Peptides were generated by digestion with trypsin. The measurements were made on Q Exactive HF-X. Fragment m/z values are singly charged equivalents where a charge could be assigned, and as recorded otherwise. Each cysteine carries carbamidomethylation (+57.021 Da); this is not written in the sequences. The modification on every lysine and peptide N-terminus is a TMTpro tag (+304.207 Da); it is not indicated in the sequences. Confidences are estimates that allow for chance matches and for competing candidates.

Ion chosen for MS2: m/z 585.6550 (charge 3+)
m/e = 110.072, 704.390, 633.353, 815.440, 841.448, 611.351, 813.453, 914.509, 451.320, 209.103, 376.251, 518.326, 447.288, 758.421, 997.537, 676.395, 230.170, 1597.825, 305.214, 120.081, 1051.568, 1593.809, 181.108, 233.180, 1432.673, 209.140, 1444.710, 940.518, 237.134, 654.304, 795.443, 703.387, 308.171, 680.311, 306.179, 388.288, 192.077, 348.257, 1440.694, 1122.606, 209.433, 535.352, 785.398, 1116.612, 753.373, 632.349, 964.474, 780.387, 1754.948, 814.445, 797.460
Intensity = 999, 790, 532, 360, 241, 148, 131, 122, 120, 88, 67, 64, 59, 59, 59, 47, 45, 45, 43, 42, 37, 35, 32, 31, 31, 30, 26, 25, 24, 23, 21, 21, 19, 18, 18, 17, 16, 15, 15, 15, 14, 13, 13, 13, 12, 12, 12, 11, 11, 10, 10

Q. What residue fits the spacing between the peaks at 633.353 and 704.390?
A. The spacing of 71.037 matches alanine (A), whose residue mass is 71.037.

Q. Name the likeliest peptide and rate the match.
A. AAADAHVGFCK
Reliability: confident, 99%

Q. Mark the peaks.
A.
ion	m/z
imm(H)	110.072
b5	704.390
b4	633.353
y4	815.440
b6	841.448
y2	611.351
a6	813.453
y5	914.509
y1	451.320
internal AH	209.103
b1	376.251
b3	518.326
b2	447.288
y3	758.421
b8	997.537
a5	676.395
intact tag	305.214
imm(F)	120.081
y6	1051.568
internal AH-CO	181.108
internal HV-CO	209.140
b7	940.518
internal HV	237.134
internal AHV	308.171
y2^2	306.179
a1	348.257
y7	1122.606
precursor	1754.948